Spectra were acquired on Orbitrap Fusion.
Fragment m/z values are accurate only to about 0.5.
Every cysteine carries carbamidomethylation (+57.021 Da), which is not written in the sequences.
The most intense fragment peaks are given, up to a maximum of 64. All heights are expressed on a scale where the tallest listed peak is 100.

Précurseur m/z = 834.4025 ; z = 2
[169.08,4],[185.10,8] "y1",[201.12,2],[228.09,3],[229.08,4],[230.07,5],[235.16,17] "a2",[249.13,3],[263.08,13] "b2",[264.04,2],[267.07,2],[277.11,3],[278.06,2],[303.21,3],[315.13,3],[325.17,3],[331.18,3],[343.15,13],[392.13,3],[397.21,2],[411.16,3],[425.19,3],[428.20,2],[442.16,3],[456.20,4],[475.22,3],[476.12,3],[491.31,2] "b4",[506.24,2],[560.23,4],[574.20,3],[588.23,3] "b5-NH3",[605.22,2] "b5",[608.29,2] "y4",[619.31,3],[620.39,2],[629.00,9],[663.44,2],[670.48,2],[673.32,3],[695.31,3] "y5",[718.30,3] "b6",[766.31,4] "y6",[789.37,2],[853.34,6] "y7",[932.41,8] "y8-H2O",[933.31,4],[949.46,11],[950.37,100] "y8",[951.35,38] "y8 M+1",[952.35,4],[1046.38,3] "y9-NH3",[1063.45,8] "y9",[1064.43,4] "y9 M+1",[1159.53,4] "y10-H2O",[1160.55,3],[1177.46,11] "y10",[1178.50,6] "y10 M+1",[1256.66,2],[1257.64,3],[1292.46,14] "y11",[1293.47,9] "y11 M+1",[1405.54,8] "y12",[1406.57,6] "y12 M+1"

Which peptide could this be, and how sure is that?
VYLDNLPSASMYER[Label:13C(6)15N(4)] 99%

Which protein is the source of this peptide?
Peptidylprolyl isomerase domain and WD repeat-containing protein 1 (PPWD1, Q96BP3), residues 72 to 85.

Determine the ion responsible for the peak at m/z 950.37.
m/z 950.37 is due to y8, that is, the last 8 residues (PSASMYER), charge 1+.

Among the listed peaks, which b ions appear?
b2, b4, b5 and b6.